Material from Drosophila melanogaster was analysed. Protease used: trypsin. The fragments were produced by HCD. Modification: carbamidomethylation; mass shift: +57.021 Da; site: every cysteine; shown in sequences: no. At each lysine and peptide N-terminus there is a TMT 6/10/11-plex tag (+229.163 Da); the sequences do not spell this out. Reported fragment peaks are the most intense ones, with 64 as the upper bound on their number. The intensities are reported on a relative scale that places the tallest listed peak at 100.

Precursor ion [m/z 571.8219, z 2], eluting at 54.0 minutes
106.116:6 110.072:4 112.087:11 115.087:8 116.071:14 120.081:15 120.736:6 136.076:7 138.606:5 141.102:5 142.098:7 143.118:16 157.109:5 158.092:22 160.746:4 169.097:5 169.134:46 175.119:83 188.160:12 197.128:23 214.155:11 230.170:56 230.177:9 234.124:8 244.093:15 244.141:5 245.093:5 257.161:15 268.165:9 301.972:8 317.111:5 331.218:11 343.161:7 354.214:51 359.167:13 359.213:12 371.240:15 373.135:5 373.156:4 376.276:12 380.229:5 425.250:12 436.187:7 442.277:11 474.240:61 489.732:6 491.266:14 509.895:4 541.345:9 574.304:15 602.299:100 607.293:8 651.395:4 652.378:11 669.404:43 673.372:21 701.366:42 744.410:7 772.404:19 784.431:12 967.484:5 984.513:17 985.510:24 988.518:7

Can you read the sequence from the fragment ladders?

Given a precursor m/z of 571.8219 and a charge of 2+, the neutral mass equals 1141.629 Da.

The y ions, taken from the C-terminus, build up from water plus a proton (19.018):
y1 175.119: +156.101 = R
y3 371.240: +196.121 = tentatively P + V, order unknown
y4 442.277: +71.037 = A
y5 541.345: +99.068 = V
y6 669.404: +128.059 = Q
y7 784.431: +115.027 = D
Whole peptide (MH+) minus the last y ion: 358.21 = E with the terminal +229.16

b series, read from the N-terminus, starting from a proton (1.007):
b1 359.213: +358.206 = E with the terminal +229.16
b2 474.240: +115.027 = D
b3 602.299: +128.059 = Q
b4 701.366: +99.067 = V
b5 772.404: +71.038 = A
Subtracting water and the last b ion from MH+: 352.22 = a gap, left open

These singly charged ions give only part of the sequence: EDQVA{196.121}R.

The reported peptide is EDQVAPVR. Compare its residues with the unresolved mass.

196.121: PV, 196.121 by calculation
Its calculated mass is 1141.629 Da, and the precursor gives 1141.629.

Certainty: 99%
Ions assigned: Imm-R-NH3 (112.087), int(AP-CO) (141.102), y1-H2O (157.109), y1-NH3 (158.092), int(AP) (169.097), int(PV-CO) (169.134), y1 (175.119), int(PV) (197.128), cleaved tag (230.170), int(DQ) (244.093), y2-NH3 (257.161), int(VAP) (268.165), a1 (331.218), int(DQV) (343.161), y3-NH3 (354.214), b1 (359.213), y3 (371.240), y4-NH3 (425.250), y4 (442.277), b2 (474.240), y5 (541.345), a3 (574.304), b3 (602.299), y6-NH3 (652.378), y6 (669.404), a4 (673.372), b4 (701.366), a5 (744.410), b5 (772.404), y7 (784.431)